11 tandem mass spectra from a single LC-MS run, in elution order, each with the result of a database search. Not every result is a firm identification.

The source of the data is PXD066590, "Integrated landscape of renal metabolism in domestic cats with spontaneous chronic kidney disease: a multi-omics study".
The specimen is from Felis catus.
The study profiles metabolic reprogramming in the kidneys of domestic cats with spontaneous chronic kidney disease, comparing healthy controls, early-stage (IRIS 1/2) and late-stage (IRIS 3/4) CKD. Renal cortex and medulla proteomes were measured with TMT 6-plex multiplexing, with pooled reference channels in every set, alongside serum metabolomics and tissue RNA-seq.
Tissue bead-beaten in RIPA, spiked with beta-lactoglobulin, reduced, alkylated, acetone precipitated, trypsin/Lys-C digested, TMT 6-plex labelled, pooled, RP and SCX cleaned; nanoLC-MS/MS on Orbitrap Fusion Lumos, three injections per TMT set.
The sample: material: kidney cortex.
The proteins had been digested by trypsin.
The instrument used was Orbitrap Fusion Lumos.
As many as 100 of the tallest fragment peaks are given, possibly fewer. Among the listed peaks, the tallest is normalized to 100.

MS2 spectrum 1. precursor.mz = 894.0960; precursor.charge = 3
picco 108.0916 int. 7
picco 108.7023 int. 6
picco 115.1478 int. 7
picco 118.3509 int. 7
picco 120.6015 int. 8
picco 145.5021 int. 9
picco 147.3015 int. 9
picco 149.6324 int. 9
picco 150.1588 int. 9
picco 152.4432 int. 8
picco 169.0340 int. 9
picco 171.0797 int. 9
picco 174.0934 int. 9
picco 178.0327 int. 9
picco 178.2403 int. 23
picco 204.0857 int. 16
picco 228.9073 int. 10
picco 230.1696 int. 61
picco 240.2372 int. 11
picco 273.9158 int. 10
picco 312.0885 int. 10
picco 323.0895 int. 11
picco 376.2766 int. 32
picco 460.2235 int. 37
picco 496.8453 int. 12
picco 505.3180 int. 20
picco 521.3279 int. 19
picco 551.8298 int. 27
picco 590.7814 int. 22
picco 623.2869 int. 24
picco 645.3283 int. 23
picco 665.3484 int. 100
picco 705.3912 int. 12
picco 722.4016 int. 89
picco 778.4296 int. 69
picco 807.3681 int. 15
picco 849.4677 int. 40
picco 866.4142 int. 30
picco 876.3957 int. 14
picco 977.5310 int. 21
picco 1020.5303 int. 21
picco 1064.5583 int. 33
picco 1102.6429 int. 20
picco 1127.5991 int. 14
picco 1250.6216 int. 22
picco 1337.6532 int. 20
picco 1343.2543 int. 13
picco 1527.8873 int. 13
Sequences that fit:
* K[TMT6plex]YSNPSNC[Carbamidomethyl]YSGESQAIC[Carbamidomethyl]EK[TMT6plex] | near certain, 98%
Annotated peaks:
230.17  cleaved tag
376.28  y1
505.32  y2
521.33  b2
590.78  b8++
665.35  y3
722.40  b4
778.43  y4
849.47  y5
977.53  y6
1020.53  b7
1064.56  y7
1250.62  y9
1337.65  y10

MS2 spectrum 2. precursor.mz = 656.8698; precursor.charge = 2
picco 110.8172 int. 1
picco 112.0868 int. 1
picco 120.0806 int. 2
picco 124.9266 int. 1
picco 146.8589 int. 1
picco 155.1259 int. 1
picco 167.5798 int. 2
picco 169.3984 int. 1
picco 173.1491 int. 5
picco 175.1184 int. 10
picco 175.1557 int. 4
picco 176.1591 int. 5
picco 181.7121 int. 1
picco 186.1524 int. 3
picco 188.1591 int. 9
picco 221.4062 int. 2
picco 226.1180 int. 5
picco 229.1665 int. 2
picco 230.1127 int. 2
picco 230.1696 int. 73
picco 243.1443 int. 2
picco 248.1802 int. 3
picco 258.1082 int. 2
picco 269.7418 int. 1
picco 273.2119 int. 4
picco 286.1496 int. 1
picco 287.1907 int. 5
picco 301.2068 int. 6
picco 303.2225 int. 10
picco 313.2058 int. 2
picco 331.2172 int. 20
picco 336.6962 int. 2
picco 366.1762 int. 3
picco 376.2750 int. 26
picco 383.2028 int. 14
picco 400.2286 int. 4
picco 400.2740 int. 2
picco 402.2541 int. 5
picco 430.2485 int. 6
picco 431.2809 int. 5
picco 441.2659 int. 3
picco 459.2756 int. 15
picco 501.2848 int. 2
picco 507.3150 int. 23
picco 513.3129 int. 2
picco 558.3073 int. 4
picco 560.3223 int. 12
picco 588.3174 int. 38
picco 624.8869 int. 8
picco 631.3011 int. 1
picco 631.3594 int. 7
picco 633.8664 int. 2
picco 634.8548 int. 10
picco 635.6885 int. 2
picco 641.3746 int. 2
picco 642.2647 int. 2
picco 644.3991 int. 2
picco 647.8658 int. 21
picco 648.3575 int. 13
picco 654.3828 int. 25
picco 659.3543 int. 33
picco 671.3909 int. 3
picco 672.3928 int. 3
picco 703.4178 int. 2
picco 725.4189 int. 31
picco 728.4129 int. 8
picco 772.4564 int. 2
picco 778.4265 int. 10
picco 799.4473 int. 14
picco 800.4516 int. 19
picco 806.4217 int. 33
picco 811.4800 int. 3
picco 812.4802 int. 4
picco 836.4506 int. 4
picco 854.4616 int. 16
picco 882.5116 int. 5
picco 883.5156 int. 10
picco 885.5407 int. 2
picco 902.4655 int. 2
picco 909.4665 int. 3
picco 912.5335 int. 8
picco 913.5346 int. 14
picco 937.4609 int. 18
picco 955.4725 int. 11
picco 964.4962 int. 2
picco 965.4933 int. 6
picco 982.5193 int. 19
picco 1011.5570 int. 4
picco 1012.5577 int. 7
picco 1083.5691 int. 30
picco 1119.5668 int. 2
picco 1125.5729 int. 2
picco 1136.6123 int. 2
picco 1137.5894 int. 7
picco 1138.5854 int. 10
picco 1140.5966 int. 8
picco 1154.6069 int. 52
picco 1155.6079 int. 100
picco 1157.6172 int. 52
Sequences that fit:
* [TMT6plex]-TQEAFMK[TMT6plex] | near certain, 99%
Annotated peaks:
120.08  imm(F)
230.17  cleaved tag
303.22  a1
331.22  b1
376.28  y1
431.28  a2
441.27  b2-H2O
459.28  b2
507.32  y2
560.32  a3
588.32  b3
631.36  a4
647.87  parent-H2O++
648.36  parent-NH3++
654.38  y3
659.35  b4
725.42  y4
778.43  a5
806.42  b5
836.45  y5-H2O
854.46  y5
909.47  a6
937.46  b6
965.49  y6-NH3
982.52  y6

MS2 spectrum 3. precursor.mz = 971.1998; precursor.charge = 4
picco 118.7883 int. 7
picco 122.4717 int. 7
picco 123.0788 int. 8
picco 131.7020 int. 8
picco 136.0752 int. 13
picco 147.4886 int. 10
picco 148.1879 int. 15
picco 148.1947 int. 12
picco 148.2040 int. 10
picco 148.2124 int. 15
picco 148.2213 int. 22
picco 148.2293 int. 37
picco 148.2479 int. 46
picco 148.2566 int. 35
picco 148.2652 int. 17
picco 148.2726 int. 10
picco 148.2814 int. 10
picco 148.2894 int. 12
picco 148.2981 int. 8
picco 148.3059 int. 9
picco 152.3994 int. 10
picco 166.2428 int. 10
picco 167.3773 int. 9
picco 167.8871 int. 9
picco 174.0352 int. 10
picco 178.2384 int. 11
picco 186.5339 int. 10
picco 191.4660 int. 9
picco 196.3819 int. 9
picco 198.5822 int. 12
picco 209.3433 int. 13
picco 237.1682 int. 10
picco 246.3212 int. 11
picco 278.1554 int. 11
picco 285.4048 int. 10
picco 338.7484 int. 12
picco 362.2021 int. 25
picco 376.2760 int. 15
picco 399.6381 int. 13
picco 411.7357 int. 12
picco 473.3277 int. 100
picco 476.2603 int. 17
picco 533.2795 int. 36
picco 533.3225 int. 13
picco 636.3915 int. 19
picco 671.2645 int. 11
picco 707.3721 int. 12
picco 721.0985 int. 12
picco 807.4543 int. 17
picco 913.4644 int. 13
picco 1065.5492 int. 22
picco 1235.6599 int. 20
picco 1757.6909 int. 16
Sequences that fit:
* [TMT6plex]-VHQEVENIGPGSADAGDQSEDSDETNYGNYPK[TMT6plex] at M+1 | very likely, 90%
Annotated peaks:
136.08  imm(Y)
237.17  y2++
362.20  b4++
376.28  y1
411.74  b5++
473.33  y2
476.26  b6++
533.28  b7++
636.39  y3
807.45  y5
1065.55  b7
1235.66  b9

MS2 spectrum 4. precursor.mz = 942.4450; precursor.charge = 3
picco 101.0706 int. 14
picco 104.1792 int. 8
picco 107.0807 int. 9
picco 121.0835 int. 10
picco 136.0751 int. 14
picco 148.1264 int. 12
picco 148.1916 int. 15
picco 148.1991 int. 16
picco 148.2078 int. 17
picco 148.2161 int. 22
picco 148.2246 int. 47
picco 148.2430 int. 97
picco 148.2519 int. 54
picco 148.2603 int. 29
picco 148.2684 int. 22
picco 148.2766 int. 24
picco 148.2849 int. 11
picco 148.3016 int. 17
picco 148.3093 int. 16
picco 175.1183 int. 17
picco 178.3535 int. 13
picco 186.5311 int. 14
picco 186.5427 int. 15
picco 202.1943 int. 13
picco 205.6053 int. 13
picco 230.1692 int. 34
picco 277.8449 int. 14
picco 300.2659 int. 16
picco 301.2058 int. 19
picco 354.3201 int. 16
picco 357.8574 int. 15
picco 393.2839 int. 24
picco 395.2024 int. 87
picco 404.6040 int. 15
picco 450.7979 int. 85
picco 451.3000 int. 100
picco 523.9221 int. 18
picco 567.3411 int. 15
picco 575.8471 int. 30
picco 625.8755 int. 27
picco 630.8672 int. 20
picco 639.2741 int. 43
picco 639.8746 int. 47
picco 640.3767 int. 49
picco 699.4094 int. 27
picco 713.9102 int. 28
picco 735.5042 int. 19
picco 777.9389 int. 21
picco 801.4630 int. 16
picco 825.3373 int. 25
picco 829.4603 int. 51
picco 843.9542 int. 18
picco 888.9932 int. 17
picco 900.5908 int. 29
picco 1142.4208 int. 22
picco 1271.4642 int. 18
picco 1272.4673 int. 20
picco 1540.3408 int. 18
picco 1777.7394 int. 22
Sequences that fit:
* [TMT6plex]-K[TMT6plex]VVDYSQFQ[Deamidated]ESDDADEDYGR | toss-up, 45%
* [TMT6plex]-K[TMT6plex]VVDYSQ[Deamidated]FQESDDADEDYGR | toss-up, 45%
The fragments leave the site open.
Annotated peaks, assuming the first:
101.07  imm(Q)
136.08  imm(Y)
175.12  y1
230.17  cleaved tag
393.28  b3++
395.20  y3
450.80  b4++
575.85  b6++
630.87  b7-H2O++
639.27  y5
639.87  b7++
640.38  b7++ isotope
777.94  b9++
825.34  y7
900.59  b4
1142.42  y10
1271.46  y11
1272.47  y11 isotope

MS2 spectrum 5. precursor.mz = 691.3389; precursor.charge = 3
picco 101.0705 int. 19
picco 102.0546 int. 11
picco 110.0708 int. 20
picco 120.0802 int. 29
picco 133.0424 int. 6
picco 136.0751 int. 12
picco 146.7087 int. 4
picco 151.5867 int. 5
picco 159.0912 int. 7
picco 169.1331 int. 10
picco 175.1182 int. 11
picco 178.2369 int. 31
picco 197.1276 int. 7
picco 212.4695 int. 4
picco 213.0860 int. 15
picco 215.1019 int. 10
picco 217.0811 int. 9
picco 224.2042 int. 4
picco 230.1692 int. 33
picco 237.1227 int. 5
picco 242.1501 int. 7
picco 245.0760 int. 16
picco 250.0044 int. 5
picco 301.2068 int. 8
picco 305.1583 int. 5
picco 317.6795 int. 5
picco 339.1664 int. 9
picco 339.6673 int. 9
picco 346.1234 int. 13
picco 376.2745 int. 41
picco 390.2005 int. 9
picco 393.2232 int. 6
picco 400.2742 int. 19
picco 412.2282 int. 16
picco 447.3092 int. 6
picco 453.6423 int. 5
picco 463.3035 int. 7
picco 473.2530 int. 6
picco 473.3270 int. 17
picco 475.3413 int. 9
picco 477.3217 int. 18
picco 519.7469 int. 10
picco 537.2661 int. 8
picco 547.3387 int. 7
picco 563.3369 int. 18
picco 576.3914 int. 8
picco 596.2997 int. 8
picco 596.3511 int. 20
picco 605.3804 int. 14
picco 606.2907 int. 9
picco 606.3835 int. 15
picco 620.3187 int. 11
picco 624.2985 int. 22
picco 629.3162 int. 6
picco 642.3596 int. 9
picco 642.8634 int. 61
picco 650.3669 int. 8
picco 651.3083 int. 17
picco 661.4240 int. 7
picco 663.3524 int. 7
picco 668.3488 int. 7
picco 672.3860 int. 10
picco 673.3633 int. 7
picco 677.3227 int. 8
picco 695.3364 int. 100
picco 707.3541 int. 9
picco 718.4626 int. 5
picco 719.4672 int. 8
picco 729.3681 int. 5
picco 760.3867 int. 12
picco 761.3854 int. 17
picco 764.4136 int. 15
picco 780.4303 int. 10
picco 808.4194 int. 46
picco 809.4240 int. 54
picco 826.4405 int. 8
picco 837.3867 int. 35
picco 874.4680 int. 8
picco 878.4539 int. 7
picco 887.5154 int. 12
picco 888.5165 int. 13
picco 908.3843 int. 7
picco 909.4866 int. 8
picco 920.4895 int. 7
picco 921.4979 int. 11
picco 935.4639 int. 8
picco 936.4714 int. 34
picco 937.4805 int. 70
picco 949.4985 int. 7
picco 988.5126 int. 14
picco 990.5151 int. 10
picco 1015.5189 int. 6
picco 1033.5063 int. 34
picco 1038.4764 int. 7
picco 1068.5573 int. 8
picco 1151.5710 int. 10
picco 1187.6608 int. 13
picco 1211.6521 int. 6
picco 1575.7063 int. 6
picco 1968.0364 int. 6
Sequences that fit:
* [TMT6plex]-AVYSNNC[Carbamidomethyl]PVWEEAFR at M+1 | near certain, 99%
Annotated peaks:
102.05  imm(E)
120.08  imm(F)
133.04  imm(C(cam))
136.08  imm(Y)
159.09  imm(W)
175.12  y1
230.17  cleaved tag
301.21  b1
305.16  y2-NH3
393.22  y3
400.27  b2
563.34  b3
650.37  b4
651.31  y5
764.41  b5
837.39  y6
878.45  b6
1033.51  y8
1038.48  b7

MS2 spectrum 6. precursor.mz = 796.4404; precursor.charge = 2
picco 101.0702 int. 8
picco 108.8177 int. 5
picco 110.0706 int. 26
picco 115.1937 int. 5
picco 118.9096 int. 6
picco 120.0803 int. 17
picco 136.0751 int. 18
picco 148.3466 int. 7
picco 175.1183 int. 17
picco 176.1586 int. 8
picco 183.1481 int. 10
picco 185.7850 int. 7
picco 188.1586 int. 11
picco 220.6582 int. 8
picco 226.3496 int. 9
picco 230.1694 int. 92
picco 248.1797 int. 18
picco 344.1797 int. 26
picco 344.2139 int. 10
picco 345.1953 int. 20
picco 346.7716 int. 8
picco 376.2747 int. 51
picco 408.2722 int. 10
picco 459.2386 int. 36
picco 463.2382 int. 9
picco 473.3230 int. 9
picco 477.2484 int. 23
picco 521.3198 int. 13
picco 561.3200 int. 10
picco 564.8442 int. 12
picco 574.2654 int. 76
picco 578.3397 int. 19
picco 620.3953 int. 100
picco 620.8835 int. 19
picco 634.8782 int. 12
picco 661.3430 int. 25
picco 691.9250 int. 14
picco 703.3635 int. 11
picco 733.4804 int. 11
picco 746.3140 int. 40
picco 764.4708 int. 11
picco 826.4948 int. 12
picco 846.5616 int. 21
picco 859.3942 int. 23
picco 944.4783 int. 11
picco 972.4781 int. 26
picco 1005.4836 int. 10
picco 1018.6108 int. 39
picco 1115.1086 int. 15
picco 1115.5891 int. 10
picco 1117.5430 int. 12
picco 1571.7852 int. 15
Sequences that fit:
* [TMT6plex]-NDN[Deamidated]GDLLPFK[TMT6plex] | near certain, 99%
Annotated peaks:
120.08  imm(F)
230.17  cleaved tag
344.21  b1
376.27  y1
459.24  b2
574.27  b3
620.40  y3
733.48  y4
746.31  b5
846.56  y5
859.39  b6
972.48  b7
1018.61  y7

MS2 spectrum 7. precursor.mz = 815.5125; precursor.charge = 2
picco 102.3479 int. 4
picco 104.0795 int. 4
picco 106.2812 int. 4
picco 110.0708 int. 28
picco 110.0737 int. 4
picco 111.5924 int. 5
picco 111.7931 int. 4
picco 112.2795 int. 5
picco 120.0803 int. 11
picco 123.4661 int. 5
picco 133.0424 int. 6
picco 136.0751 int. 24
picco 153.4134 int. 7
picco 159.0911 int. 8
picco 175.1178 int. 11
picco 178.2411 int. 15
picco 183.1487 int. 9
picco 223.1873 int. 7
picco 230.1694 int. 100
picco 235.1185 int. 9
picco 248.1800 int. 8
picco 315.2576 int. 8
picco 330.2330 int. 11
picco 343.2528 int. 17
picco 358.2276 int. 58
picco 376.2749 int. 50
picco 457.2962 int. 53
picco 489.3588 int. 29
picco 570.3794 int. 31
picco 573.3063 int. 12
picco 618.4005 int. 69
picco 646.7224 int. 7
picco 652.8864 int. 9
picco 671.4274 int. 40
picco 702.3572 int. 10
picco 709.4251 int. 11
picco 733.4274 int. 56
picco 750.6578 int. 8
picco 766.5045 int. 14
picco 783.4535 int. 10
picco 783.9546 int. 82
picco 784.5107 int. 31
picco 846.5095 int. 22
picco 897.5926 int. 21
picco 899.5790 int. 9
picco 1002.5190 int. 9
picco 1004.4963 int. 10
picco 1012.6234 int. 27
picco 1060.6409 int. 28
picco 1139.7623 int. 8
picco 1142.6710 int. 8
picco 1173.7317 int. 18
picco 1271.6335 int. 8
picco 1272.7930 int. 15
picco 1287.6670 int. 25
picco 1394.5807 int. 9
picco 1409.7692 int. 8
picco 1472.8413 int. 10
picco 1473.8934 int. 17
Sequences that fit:
* [TMT6plex]-QVITLLN[Deamidated]ELK[TMT6plex] | near certain, 99%
Annotated peaks:
230.17  cleaved tag
330.23  a1
358.23  b1
376.27  y1
457.30  b2
489.36  y2
570.38  b3
618.40  y3
671.43  b4
733.43  y4
766.50  b5-H2O
784.51  b5
846.51  y5
897.59  b6
1012.62  b7
1060.64  y7
1173.73  y8
1272.79  y9

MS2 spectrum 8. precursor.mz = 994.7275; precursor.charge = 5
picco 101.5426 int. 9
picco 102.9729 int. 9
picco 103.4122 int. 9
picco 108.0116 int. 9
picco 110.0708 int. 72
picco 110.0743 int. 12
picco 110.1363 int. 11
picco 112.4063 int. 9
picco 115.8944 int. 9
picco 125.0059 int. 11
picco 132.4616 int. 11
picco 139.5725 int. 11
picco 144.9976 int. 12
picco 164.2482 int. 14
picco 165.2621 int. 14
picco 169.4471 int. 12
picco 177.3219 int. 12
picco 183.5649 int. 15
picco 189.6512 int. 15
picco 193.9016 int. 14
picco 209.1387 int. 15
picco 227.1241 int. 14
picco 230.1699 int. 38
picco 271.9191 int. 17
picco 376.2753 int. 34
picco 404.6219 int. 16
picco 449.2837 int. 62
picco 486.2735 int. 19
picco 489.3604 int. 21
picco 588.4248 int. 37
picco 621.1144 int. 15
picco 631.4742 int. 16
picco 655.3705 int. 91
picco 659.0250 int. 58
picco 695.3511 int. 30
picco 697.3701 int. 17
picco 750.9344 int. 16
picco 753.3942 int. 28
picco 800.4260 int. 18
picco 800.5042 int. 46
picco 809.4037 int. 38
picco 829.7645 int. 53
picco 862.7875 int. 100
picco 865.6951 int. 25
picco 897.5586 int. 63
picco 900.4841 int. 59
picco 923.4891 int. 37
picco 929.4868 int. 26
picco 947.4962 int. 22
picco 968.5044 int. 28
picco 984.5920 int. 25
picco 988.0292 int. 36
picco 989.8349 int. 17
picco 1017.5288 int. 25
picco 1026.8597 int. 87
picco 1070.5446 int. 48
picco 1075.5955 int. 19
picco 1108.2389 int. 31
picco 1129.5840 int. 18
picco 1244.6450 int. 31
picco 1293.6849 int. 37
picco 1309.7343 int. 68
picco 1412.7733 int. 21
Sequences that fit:
* [TMT6plex]-ADRQEAVFENLDK[TMT6plex]PGETQVISYEMLHVTPPMSPPDVLK[TMT6plex] at M+1 | near certain, 98%
Annotated peaks:
110.07  imm(H)
230.17  cleaved tag
376.28  y1
449.28  y6++
489.36  y2
588.42  y3
655.37  y10++
659.03  b13+++
695.35  b10++
753.39  b16+++
800.50  y5
809.40  b12++
829.76  b18+++
862.79  b19+++
897.56  y6
929.49  b21+++
947.50  y23+++
984.59  y7
988.03  b13++
1026.86  b23+++
1070.54  b24+++
1108.24  b25+++
1129.58  b16++
1293.68  b19++
1309.73  y10

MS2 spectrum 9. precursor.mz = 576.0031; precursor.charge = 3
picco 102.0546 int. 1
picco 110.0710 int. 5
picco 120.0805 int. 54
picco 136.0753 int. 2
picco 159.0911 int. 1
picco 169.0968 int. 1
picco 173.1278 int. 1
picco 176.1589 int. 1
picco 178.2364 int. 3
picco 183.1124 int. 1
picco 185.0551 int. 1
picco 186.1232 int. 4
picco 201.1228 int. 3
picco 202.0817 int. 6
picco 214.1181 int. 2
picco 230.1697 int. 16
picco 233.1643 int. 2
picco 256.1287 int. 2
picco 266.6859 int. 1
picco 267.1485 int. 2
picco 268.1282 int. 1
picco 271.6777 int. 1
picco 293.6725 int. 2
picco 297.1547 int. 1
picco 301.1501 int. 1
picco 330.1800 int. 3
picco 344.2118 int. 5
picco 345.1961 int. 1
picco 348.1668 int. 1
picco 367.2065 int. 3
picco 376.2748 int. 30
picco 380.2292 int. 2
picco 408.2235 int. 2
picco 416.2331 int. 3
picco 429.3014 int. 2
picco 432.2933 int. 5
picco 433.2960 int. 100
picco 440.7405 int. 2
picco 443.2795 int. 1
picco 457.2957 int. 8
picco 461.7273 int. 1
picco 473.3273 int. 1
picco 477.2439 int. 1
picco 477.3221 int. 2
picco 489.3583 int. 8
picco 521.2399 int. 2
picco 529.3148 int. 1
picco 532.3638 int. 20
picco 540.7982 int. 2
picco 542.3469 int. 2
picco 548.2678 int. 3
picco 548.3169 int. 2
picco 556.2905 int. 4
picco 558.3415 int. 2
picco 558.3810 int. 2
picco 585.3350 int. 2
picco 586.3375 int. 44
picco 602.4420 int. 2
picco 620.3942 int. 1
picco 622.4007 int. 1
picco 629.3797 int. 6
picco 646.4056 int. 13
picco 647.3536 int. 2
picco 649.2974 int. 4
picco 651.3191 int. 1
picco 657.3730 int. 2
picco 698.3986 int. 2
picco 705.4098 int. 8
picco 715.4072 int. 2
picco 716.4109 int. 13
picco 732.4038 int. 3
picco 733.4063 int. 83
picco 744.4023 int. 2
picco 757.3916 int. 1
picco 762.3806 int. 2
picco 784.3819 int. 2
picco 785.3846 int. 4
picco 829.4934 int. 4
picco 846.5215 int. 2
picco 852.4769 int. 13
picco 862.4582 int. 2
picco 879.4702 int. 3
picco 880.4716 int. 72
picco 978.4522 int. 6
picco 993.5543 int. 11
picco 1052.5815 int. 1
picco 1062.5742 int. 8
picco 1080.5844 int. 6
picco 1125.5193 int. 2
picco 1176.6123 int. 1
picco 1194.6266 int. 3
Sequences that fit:
* [TMT6plex]-NLEFFLSNVGK[TMT6plex] | near certain, 99%
Annotated peaks:
102.05  imm(E)
120.08  imm(F)
173.13  int. LS-CO
183.11  int. LS-H2O
186.12  int. NV-CO
201.12  int. LS
202.08  int. SN
214.12  int. NV
230.17  cleaved tag
266.69  y3++
301.15  int. SNV
344.21  b1
376.27  y1
408.22  int. FFL
429.30  a2
433.30  y2
457.30  b2
532.36  y3
558.34  a3
586.34  b3
629.38  y4-NH3
646.41  y4
705.41  a4
716.41  y5-NH3
733.41  b4
829.49  y6-NH3
846.52  y6
852.48  a5
862.46  b5-H2O
880.47  b5
993.55  b6
1062.57  b7-H2O
1080.58  b7
1176.61  b8-H2O
1194.63  b8

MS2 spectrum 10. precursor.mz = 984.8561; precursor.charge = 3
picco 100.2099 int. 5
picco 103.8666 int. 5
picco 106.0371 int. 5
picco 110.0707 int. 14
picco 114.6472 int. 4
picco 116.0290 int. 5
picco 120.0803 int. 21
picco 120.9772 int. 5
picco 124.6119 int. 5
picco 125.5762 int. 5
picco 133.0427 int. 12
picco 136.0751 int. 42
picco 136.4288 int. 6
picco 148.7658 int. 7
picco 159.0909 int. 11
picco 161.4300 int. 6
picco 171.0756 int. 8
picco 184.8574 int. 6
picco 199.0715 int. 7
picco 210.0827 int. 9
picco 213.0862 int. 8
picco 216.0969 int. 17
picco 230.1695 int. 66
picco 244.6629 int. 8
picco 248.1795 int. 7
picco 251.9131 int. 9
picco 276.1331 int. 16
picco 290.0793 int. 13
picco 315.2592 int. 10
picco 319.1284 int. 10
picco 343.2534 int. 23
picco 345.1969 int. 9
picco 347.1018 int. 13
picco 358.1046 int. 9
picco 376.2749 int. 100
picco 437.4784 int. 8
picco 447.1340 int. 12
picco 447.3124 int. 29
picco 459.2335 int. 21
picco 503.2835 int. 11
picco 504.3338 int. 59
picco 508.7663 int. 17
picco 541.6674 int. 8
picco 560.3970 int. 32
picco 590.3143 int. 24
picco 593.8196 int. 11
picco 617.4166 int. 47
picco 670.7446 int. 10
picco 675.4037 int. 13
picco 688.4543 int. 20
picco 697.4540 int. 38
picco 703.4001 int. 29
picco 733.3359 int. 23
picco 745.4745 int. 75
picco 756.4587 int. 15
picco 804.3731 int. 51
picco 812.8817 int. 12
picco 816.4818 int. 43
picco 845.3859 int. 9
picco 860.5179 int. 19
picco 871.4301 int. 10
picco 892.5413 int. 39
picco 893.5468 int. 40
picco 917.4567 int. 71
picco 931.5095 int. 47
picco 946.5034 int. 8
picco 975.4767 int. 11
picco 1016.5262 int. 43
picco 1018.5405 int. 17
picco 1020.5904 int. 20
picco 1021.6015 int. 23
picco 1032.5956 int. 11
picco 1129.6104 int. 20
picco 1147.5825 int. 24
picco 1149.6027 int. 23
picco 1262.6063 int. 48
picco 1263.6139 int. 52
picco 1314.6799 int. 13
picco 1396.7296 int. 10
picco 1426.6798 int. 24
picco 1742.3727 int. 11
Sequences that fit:
* [TMT6plex]-DLC[Carbamidomethyl]DAIVIGAGIQGC[Carbamidomethyl]FTAYHLAK[TMT6plex] at M+1 | near certain, 98%
Annotated peaks:
110.07  imm(H)
120.08  imm(F)
133.04  imm(C(cam))
136.08  imm(Y)
230.17  cleaved tag
345.20  b1
347.10  int. C[Carbamidomethyl]DA
376.27  y1
447.31  y2
560.40  y3
590.31  a3
697.45  y4
733.34  b4
804.37  b5
860.52  y5
917.46  b6
1016.53  b7
1032.60  y7
1129.61  b8
1314.68  b11
1396.73  y10

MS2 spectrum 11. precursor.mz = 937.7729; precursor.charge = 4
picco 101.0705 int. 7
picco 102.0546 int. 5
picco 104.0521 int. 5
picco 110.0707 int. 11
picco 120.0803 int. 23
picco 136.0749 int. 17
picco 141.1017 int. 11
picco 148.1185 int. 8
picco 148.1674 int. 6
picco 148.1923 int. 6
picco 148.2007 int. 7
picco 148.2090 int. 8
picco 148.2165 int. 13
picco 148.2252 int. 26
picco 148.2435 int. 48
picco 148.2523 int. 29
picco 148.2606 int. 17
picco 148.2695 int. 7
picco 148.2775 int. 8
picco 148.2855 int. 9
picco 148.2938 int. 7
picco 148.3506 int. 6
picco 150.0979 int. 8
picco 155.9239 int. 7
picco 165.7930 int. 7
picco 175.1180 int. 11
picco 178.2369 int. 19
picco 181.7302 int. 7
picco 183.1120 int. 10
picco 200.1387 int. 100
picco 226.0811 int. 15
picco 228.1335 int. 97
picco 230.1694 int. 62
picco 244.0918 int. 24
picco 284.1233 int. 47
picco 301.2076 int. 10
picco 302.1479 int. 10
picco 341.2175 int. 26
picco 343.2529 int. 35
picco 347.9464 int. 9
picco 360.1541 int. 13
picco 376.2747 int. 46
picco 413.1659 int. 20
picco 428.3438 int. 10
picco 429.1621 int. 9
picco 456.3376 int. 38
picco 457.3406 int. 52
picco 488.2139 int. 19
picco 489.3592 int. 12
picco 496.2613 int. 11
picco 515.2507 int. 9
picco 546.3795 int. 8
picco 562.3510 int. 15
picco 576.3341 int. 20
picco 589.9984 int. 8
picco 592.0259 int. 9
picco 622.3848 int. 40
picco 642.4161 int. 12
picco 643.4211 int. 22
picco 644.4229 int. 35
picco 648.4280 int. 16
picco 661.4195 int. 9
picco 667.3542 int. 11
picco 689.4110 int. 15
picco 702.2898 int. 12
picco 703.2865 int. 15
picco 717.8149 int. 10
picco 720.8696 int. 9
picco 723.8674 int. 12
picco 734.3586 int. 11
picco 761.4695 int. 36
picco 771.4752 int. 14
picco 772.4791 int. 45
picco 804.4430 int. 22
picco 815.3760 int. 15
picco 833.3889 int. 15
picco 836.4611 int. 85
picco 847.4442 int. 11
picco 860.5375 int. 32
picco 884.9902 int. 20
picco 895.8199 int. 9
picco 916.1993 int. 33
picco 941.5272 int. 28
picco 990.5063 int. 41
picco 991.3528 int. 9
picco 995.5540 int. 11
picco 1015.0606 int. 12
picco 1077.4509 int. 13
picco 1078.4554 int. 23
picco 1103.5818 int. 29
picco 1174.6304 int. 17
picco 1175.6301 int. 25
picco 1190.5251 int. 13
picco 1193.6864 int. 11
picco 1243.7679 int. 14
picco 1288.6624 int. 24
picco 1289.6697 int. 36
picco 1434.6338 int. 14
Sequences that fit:
* [TMT6plex]-K[TMT6plex]LDVSIEPSEDPLFPADELYGIVGTNLK[TMT6plex] at M+1 | very likely, 85%
Annotated peaks:
102.05  imm(E)
120.08  imm(F)
136.07  imm(Y)
230.17  cleaved tag
376.27  y1
489.36  y2
622.38  b7++
761.47  y5
836.46  b11++
860.54  y6
884.99  b12++
941.53  b13++
1015.06  b14++
1243.77  b7